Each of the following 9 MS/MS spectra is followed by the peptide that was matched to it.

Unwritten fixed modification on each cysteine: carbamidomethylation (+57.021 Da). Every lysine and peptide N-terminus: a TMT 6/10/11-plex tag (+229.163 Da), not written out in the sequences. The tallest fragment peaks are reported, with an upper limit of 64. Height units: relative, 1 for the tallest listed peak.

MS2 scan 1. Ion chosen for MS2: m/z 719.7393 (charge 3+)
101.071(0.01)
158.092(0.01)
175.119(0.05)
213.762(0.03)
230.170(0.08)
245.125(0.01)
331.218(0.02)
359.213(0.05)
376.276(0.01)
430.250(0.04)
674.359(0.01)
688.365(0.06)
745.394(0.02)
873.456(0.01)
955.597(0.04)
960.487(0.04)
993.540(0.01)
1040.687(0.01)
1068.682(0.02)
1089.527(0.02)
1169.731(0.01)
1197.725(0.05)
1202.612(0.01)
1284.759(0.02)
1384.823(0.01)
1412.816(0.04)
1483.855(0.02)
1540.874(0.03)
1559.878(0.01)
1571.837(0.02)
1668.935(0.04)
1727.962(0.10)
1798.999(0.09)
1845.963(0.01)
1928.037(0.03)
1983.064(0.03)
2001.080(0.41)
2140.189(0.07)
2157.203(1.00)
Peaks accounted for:
m/z 175.119: y1 +R
m/z 674.359: y6
m/z 745.394: y7 +A
m/z 873.456: y8 +Q
m/z 960.487: y9 +S
m/z 1089.527: y10 +E
m/z 1202.612: y11 +L
m/z 1559.878: y12 +K
m/z 1727.962: y14 +PA
m/z 1798.999: y15 +A
m/z 359.213: b1 +E
m/z 430.250: b2 +A
m/z 955.597: b5 +PAK
m/z 1068.682: b6 +L
m/z 1197.725: b7 +E
m/z 1284.759: b8 +S
m/z 1412.816: b9 +Q
m/z 1483.855: b10 +A
m/z 1540.874: b11 +G
m/z 1668.935: b12 +Q
m/z 158.092: y1-NH3
m/z 245.125: y2-NH3
m/z 331.218: a1
m/z 1040.687: a6
m/z 1169.731: a7
m/z 1384.823: a9
m/z 2157.203: parent
m/z 101.071: immonium Q
m/z 230.170: intact tag
Likeliest peptide: EAPAKLESQAGQQVSR [99%]
Monoisotopic mass: 2156.1955 Da | Cleavages seen: 12 of 15 | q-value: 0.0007 | Source protein: Tuberin (TSC2, P49815)

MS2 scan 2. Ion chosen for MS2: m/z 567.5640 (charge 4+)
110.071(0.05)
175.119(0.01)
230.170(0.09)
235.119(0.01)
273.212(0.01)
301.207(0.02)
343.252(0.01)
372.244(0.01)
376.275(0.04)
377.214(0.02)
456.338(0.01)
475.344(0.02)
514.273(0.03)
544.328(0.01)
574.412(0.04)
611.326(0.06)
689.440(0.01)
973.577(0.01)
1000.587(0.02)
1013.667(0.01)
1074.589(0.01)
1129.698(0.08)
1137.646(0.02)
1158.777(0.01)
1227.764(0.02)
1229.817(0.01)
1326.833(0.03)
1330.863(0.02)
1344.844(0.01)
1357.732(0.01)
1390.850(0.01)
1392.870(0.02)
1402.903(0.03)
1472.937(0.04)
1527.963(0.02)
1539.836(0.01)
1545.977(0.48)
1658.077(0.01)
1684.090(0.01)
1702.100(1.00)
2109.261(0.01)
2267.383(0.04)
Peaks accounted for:
m/z 175.119: y1 +R
m/z 377.214: y3 +TT
m/z 514.273: y4 +H
m/z 611.326: y5 +P
m/z 343.252: b1 +L
m/z 456.338: b2 +L
m/z 1000.587: b7
m/z 1137.646: b8 +H
m/z 1357.732: b10 +YG
m/z 1539.836: b12-H2O
m/z 110.071: immonium H
m/z 230.170: intact tag
Likeliest peptide: LLISDTQHYGVTVPHTTR [90%]
Monoisotopic mass: 2266.2273 Da | Cleavages seen: 9 of 17 | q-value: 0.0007 | Source protein: MAGUK p55 subfamily member 7 (MPP7, Q5T2T1)

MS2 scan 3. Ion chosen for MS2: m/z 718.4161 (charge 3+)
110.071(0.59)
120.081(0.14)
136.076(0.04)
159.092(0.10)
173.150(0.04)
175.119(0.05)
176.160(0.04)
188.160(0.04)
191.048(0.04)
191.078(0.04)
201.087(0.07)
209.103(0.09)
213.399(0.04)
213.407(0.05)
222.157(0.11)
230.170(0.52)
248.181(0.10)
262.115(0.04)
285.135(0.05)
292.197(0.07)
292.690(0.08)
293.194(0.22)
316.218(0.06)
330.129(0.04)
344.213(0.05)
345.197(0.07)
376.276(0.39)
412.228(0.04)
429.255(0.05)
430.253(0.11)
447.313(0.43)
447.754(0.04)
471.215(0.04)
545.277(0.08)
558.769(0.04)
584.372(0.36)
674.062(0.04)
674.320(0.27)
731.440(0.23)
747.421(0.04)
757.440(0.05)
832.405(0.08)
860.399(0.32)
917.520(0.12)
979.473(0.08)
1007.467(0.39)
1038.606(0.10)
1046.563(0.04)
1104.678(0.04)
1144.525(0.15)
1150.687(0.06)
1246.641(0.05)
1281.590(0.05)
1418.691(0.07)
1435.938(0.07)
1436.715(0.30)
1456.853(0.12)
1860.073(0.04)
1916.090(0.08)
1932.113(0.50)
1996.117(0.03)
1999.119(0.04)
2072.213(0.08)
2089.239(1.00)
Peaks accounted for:
m/z 376.276: y1 +K
m/z 747.421: y4 +ENQ
m/z 1104.678: y5 +K
m/z 344.213: b1 +N
m/z 316.218: a1
m/z 120.081: immonium F
m/z 230.170: intact tag
Likeliest peptide: NM(ox)FLQAVKENQK [90%]
Monoisotopic mass: 2152.2283 Da | Cleavages seen: 4 of 11 | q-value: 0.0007 | Source protein: Protein diaphanous homolog 1 (DIAPH1, O60610)

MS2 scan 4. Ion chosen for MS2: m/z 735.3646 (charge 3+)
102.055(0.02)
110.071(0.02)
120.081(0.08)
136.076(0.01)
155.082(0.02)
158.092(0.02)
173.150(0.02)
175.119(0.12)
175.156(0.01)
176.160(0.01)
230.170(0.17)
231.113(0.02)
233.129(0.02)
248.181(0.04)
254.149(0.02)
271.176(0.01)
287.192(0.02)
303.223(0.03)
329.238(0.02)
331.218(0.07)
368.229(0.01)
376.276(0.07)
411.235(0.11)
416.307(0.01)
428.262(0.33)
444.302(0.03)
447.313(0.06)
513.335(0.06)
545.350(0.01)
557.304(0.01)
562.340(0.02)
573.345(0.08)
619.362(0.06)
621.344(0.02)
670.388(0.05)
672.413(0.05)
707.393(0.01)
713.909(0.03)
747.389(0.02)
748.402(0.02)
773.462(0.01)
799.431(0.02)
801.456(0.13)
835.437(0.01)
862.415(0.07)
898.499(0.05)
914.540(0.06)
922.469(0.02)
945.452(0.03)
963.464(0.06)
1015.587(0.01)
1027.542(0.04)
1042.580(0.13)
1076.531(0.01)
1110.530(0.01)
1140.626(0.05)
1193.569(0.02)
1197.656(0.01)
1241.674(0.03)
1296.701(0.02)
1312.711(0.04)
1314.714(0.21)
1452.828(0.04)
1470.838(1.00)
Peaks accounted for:
m/z 376.276: y1 +K
m/z 447.313: y2 +A
m/z 562.340: y3 +D
m/z 619.362: y4 +G
m/z 748.402: y5 +E
m/z 835.437: y6 +S
m/z 922.469: y7 +S
m/z 747.389: b4
m/z 862.415: b5 +D
m/z 963.464: b6 +T
m/z 1110.530: b7 +F
m/z 945.452: b6-H2O
m/z 1193.569: b8-H2O
m/z 102.055: immonium E
m/z 120.081: immonium F
m/z 230.170: intact tag
Likeliest peptide: WTTEDTFTASSEGDAK [90%]
Monoisotopic mass: 2203.0687 Da | Cleavages seen: 11 of 15 | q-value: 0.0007 | Source protein: Protein mab-21-like 4 (MAB21L4, Q08AI8)

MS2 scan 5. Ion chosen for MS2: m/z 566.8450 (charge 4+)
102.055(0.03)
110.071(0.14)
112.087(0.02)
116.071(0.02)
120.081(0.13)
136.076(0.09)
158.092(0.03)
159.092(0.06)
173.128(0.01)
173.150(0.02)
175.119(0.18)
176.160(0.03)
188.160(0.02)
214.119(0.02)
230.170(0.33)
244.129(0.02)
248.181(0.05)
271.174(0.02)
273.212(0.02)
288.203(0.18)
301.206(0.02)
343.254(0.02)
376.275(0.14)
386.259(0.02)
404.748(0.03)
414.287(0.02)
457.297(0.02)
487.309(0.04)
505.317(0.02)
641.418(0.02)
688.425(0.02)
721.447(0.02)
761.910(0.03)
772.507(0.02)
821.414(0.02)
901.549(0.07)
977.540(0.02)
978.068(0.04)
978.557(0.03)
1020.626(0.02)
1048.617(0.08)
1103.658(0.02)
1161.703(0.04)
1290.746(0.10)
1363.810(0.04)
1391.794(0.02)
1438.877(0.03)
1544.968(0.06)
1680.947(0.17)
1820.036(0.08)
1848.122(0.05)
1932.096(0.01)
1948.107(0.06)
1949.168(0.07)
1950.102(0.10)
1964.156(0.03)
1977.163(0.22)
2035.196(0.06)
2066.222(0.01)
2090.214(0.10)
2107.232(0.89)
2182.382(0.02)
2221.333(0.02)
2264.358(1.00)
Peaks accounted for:
m/z 175.119: y1 +R
m/z 288.203: y2 +L
m/z 1103.658: y7
m/z 1363.810: y9 +FL
m/z 1964.156: y13
m/z 301.206: b1 +A
m/z 772.507: b4 +GGK
m/z 901.549: b5 +E
m/z 1048.617: b6 +F
m/z 1161.703: b7 +L
m/z 1290.746: b8 +E
m/z 1391.794: b9 +T
m/z 1848.122: b11 +VK
m/z 1977.163: b12 +E
m/z 158.092: y1-NH3
m/z 271.174: y2-NH3
m/z 273.212: a1
m/z 1020.626: a6
m/z 1949.168: a12
m/z 2264.358: parent
m/z 102.055: immonium E
m/z 112.087: immonium R-NH3
m/z 120.081: immonium F
m/z 230.170: intact tag
Likeliest peptide: AGGKEFLETVKELR [99%]
Monoisotopic mass: 2263.3509 Da | Cleavages seen: 10 of 13 | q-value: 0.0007 | Source protein: Core histone macro-H2A.2 (MACROH2A2, Q9P0M6)

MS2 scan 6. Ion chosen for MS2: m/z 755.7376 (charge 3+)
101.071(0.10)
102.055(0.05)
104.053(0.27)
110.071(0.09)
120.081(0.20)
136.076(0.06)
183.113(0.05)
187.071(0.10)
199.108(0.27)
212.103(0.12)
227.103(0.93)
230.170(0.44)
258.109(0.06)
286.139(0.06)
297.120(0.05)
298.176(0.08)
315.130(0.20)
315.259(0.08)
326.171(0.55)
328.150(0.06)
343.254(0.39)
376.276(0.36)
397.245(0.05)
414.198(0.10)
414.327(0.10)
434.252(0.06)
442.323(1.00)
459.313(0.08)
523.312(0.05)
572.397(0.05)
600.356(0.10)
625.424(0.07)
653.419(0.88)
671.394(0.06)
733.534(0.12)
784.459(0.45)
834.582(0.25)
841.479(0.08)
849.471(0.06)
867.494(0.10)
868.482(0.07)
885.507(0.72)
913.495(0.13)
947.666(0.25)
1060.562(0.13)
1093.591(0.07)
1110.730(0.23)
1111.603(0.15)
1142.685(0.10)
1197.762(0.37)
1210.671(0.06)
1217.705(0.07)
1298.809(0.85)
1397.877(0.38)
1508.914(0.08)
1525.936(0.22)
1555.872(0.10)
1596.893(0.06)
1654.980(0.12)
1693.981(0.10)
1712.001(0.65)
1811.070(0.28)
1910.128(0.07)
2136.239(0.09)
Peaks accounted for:
m/z 376.276: y1 +K
m/z 523.312: y2 +M(ox)
m/z 600.356: b3 +EIQ
m/z 671.394: b4 +A
m/z 913.495: b6 +QN
m/z 1060.562: b7 +F
m/z 459.313: y2-CH4SO
m/z 572.397: y3-CH4SO
m/z 101.071: immonium Q
m/z 102.055: immonium E
m/z 104.053: immonium M
m/z 120.081: immonium F
m/z 230.170: intact tag
Likeliest peptide: EIQAQNFFSSFTLM(ox)K [90%]
Monoisotopic mass: 2264.1917 Da | Cleavages seen: 6 of 14 | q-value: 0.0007 | Source protein: N-acetyl-D-glucosamine kinase (NAGK, Q9UJ70)

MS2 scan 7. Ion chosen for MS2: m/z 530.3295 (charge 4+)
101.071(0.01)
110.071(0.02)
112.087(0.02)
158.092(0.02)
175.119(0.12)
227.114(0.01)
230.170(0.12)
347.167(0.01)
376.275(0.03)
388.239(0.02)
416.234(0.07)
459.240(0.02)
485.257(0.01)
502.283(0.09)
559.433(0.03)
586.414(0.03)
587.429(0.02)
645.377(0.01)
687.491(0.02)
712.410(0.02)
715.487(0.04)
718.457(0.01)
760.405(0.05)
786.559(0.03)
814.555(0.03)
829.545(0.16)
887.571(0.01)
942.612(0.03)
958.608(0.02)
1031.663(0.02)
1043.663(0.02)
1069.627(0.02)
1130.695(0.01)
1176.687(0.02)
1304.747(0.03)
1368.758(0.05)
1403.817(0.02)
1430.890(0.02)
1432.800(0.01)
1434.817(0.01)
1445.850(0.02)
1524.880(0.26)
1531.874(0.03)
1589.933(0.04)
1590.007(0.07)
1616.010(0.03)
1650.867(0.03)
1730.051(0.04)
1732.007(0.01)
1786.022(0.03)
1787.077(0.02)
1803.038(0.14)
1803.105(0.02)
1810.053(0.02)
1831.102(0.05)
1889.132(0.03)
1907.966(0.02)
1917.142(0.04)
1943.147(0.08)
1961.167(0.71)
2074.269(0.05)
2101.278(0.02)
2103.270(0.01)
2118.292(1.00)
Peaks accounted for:
m/z 175.119: y1 +R
m/z 1176.687: y8
m/z 1304.747: y9 +Q
m/z 1403.817: y10 +V
m/z 1531.874: y11 +Q
m/z 587.429: b1 +K
m/z 715.487: b2 +Q
m/z 814.555: b3 +V
m/z 942.612: b4 +Q
m/z 1043.663: b5 +T
m/z 1130.695: b6 +S
m/z 1616.010: b8 +QK
m/z 1730.051: b9 +N
m/z 1831.102: b10 +T
m/z 158.092: y1-NH3
m/z 559.433: a1
m/z 687.491: a2
m/z 786.559: a3
m/z 1803.105: a10
m/z 2118.292: parent
m/z 101.071: immonium Q
m/z 112.087: immonium R-NH3
m/z 230.170: intact tag
Likeliest peptide: KQVQTSQKNTLR [90%]
Monoisotopic mass: 2117.2889 Da | Cleavages seen: 10 of 11 | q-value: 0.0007 | Source protein: Desmoplakin (DSP, P15924)

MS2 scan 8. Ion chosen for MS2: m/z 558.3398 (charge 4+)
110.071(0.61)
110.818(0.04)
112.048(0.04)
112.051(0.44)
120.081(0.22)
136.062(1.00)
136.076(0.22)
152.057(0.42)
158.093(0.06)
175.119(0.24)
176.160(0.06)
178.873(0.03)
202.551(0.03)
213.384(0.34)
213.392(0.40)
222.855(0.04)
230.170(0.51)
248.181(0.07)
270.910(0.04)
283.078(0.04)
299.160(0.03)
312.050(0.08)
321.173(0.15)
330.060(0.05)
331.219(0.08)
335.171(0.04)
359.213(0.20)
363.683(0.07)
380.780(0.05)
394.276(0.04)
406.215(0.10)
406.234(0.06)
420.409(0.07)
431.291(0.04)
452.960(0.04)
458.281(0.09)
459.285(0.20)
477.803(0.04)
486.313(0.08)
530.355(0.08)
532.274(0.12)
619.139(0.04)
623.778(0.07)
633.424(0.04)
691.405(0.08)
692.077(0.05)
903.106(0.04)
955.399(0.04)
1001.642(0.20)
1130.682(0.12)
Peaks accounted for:
m/z 175.119: y1 +R
m/z 633.424: y3 +TK
m/z 486.313: y6++ +PQL
m/z 394.276: b3++ +SKL
m/z 1001.642: b5 +VD
m/z 1130.682: b6 +E
m/z 158.093: y1-NH3
m/z 477.803: y6-NH3++
m/z 230.170: intact tag
Likeliest peptide: SKLVDEEPQLTKR [90%]
Monoisotopic mass: 2229.3301 Da | Cleavages seen: 6 of 12 | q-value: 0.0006 | Source protein: ATP-binding cassette sub-family F member 2 (ABCF2, Q9UG63)

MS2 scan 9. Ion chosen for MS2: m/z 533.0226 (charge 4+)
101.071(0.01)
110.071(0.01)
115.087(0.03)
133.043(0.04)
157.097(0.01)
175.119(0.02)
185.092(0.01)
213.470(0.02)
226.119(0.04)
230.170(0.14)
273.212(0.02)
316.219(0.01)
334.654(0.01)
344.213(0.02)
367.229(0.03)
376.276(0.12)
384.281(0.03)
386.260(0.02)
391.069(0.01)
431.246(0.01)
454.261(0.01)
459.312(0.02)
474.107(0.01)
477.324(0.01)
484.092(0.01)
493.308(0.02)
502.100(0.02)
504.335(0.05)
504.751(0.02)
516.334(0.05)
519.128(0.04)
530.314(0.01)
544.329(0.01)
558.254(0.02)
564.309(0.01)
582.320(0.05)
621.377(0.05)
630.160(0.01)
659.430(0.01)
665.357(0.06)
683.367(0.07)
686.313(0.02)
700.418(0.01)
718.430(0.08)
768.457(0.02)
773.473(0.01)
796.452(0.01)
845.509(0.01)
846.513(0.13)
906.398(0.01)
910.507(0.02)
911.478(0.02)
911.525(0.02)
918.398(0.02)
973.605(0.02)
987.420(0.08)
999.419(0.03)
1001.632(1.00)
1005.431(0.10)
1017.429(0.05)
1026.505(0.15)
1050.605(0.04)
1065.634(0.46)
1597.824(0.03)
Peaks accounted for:
m/z 376.276: y1 +K
m/z 477.324: y2 +T
m/z 621.377: y4 +SG
m/z 718.430: y5 +P
m/z 367.229: b1 +H
m/z 454.261: b2 +S
m/z 582.320: b3 +Q
m/z 683.367: b4 +T
m/z 796.452: b5 +I
m/z 911.478: b6 +D
m/z 1026.505: b7 +D
m/z 459.312: y2-H2O
m/z 516.334: y3-H2O
m/z 700.418: y5-H2O
m/z 564.309: b3-H2O
m/z 665.357: b4-H2O
m/z 504.751: b7-H2O++
m/z 768.457: a5
m/z 101.071: immonium Q
m/z 110.071: immonium H
m/z 133.043: immonium C(cam)
m/z 230.170: intact tag
Likeliest peptide: HSQTIDDPQCPSGTK [99%]
Monoisotopic mass: 2128.0625 Da | Cleavages seen: 11 of 14 | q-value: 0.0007 | Source protein: Collagen alpha-1(IV) chain (COL4A1, P02462)

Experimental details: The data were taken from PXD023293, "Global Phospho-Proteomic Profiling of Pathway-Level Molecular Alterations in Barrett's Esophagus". The origin of the sample is Homo sapiens. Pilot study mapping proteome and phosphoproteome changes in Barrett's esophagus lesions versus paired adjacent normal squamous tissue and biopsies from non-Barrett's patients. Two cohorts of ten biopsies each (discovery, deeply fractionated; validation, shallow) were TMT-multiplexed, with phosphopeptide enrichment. The digest was prepared with trypsin. Acquisition instrument: Q Exactive HF-X. Fragment peaks have been charge-reduced to 1+ wherever their charge could be determined.